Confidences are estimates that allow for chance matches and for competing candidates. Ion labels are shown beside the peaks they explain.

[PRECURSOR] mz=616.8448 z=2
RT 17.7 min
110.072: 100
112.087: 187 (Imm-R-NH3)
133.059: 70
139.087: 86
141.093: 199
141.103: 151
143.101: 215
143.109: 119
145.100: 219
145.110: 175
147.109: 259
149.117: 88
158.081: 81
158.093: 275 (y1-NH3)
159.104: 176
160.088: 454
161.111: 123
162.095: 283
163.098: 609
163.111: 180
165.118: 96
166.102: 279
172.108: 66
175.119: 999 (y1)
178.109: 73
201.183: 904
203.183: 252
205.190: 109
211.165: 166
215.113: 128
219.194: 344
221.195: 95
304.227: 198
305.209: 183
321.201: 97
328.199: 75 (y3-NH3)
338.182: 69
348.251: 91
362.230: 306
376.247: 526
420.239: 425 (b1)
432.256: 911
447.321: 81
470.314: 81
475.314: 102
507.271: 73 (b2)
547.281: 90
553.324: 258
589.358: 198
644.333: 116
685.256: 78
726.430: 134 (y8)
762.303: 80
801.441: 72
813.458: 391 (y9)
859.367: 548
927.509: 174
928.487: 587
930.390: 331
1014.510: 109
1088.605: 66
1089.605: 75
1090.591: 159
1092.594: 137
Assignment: (+304.21)-DSPAAAAGLR
Conf.: 0.90
Other contenders: -
Mods: an iTRAQ 8-plex tag on the N-terminus
Chemical formula: C45[13C]7H89N16[15N]O17
Error: -6.2 ppm
Matched intensity: 18%
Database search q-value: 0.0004
Taxon: Microcystis aeruginosa
Neutral mass: 1231.675 Da

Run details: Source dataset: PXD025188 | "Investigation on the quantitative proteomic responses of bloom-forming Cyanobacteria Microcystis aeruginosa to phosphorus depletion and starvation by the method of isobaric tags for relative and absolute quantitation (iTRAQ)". The sample analysed here came from Microcystis aeruginosa. Recorded for this sample: strain: FACHB-905; material: cells; medium: BG-11 with varied phosphorus; time: 7 days; mixed conditions: phosphorus 5.4 mg/L (2 replicates), 0.054 mg/L (3 replicates), 0 mg/L (3 replicates); fraction: SCX fraction 5. Proteolysis: trypsin. Data were collected with HCD fragmentation on Q Exactive HF.